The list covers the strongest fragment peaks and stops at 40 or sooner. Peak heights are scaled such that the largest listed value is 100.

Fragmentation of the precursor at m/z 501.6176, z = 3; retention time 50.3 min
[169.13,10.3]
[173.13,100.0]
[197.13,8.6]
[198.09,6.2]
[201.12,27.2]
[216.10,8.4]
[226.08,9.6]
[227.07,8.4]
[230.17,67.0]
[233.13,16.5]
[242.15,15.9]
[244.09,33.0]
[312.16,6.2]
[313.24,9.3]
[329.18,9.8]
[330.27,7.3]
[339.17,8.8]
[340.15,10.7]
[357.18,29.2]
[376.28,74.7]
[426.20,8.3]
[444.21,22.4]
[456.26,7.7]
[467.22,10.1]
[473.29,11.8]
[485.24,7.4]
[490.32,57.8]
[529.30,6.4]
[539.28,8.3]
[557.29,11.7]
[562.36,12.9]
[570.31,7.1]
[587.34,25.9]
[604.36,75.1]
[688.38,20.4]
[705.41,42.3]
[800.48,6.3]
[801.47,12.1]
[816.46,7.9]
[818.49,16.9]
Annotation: a2 at 173.13, TN-H2O internal at 198.09, b2 at 201.12, TN internal at 216.10, tag ion at 230.17, LQ internal at 242.15, QD internal at 244.09, b3-NH3 at 312.16, b3 at 329.18, LQD internal at 357.18, y1 at 376.28, b4-H2O at 426.20, b4 at 444.21, y2-NH3 at 473.29, QDLQ internal at 485.24, y2 at 490.32, a5 at 529.30, b5-H2O at 539.28, b5 at 557.29, y3-NH3 at 587.34, y3 at 604.36, y4-NH3 at 688.38, y4 at 705.41, y5-H2O at 800.48, y5-NH3 at 801.47, y5 at 818.49
Peptide call: SLQDLQLTNNK[TMT6plex]
Probability correct: 0.99
Calculated monoisotopic mass: 1501.8303 Da
Backbone bonds with an ion: 9 of 10
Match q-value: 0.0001
Source protein: Lumican (Lum, P51885)
Location: 138-148
Organism: Mus musculus
Order not fixed by the main ion series: S1-L2

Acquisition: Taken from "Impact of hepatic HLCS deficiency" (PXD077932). Source organism: Mus musculus. Conditions of this sample: run type: fraction series; material: liver; genotype: Hlcs floxed; time: 24 h fasted; tmt mix: eGFP-injected control and iCre-injected Hlcs liver knockout; fraction: 16. Proteins were proteolysed with trypsin. Instrument: Orbitrap Fusion Lumos; fragmentation: HCD.